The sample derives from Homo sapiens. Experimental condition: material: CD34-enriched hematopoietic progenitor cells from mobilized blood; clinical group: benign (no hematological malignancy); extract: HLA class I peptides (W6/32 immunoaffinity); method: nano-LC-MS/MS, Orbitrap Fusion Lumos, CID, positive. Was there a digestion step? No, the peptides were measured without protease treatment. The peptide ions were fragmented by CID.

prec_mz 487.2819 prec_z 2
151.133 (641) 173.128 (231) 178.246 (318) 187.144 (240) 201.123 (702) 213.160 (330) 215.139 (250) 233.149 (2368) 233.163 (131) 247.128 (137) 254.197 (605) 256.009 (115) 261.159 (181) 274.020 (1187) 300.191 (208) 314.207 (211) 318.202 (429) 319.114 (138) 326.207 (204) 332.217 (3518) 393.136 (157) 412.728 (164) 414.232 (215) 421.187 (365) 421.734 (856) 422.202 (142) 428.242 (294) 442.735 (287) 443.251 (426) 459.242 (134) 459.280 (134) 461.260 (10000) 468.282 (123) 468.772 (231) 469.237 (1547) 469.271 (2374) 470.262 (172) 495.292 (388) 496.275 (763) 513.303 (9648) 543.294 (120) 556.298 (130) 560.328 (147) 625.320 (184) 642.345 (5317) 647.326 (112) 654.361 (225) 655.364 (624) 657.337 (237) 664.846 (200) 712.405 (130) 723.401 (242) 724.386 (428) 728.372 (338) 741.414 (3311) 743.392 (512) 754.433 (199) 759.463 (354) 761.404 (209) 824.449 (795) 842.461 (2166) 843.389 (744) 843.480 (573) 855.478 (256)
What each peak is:
mz,ion
233.149,y2 +TL
332.217,y3 +V
461.260,y4 +E
560.328,y5 +V
761.404,y7 +SN
213.160,b2 +VL
300.191,b3 +S
414.232,b4 +N
513.303,b5 +V
642.345,b6 +E
741.414,b7 +V
842.461,b8 +T
215.139,y2-H2O
314.207,y3-H2O
443.251,y4-H2O
743.392,y7-H2O
495.292,b5-H2O
496.275,b5-NH3
625.320,b6-NH3
723.401,b7-H2O
724.386,b7-NH3
824.449,b8-H2O
173.128,internal-LS-CO
201.123,internal-LS
Best candidate: VLSNVEVTL
Assignment confidence: 99%
PTMs: none
Formula: C43H76N10O15
Precursor mass error: +0.1 ppm
Explained intensity: 73%
Protein match: Cytoplasmic dynein 1 heavy chain 1 (DYNC1H1, Q14204)
Protein positions: 1781-1789
Taxon: Homo sapiens